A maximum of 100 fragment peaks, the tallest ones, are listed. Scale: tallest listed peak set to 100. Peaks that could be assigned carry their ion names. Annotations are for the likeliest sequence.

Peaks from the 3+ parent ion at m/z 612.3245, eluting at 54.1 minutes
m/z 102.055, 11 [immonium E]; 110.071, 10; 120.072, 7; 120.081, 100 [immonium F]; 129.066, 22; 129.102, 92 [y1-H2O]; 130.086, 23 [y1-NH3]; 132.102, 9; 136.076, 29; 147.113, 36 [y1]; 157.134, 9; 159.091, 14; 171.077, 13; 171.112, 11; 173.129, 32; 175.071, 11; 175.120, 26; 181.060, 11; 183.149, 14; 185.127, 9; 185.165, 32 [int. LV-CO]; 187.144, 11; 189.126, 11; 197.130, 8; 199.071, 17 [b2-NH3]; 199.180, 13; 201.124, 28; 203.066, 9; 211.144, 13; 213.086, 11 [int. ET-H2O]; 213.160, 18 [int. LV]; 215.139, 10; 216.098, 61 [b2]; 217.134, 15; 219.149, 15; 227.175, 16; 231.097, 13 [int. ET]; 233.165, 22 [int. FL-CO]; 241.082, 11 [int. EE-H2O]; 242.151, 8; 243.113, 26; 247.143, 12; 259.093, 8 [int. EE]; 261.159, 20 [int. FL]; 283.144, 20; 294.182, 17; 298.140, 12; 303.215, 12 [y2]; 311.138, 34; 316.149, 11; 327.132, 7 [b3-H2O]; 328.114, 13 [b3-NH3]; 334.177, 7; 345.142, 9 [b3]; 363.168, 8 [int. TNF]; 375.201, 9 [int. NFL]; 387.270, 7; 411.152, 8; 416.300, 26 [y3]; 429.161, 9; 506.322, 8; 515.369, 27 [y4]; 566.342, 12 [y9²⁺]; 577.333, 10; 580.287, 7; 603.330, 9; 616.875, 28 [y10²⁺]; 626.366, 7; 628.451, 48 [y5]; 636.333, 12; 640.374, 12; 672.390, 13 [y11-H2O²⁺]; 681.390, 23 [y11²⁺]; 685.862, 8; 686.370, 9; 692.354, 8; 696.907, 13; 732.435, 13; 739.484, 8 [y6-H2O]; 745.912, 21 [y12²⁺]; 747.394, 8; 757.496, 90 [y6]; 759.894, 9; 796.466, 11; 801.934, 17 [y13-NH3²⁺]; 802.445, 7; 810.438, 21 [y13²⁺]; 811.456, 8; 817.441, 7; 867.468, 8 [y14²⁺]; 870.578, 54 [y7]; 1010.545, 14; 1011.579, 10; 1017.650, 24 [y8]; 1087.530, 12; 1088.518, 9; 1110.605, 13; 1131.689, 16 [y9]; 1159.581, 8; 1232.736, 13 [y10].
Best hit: TNEEETNFLELVLRK
How sure: very high
Could also be: none in contention
Precursor error: +2.4 ppm
Cleavages seen: 14 of 14
Precursor neutral mass: 1833.952 Da
Order taken from the database: none

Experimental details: Conditions of this sample: run type: standard. Which fragmentation method? HCD. Source: synthetic peptides.